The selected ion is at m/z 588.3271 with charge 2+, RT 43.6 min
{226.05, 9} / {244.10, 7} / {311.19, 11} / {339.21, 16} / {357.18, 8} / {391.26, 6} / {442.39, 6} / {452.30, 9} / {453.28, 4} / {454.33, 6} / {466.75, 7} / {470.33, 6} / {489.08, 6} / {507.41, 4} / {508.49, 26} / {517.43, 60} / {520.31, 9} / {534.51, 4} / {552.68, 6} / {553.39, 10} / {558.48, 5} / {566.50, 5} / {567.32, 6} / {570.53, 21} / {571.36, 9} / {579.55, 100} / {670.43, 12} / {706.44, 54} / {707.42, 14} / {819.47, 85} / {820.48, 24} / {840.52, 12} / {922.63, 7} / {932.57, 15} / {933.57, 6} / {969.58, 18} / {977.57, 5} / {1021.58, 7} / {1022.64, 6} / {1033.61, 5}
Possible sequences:
* AATIIDAEHVK(+8.01) | 0.99
Modified residues: a heavy SILAC label on K11 | Mass error: -3.5 ppm | Bond coverage: 8 of 10 | From protein: Methionine--tRNA ligase (metG, P67578) | Residues: 565-575 | Taxon: Staphylococcus aureus | Stretches of unproven order: D6-A7
Annotated peaks: 226.05 b3-H2O | 244.10 b3 | 339.21 b4-H2O | 357.18 b4 | 391.26 y3 | 442.39 a5 | 452.30 b5-H2O | 466.75 y8^2 | 470.33 b5 | 508.49 y9-H2O^2 | 517.43 y9^2 | 520.31 y4 | 567.32 b6-H2O | 579.55 parent-H2O^2 | 706.44 y6 | 707.42 y6 M+1 | 819.47 y7 | 820.48 y7 M+1 | 922.63 b9 | 932.57 y8 | 933.57 y8 M+1 | 1021.58 b10 | 1033.61 y9

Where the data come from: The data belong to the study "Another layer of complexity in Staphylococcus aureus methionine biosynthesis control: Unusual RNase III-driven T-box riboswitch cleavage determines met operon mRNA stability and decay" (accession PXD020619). In terms of species, the sample is from Staphylococcus aureus subsp. aureus str. Newman. The proteins had been digested by trypsin. Fragmentation was carried out by CID. The fragment scans are low resolution (about ±0.5 m/z).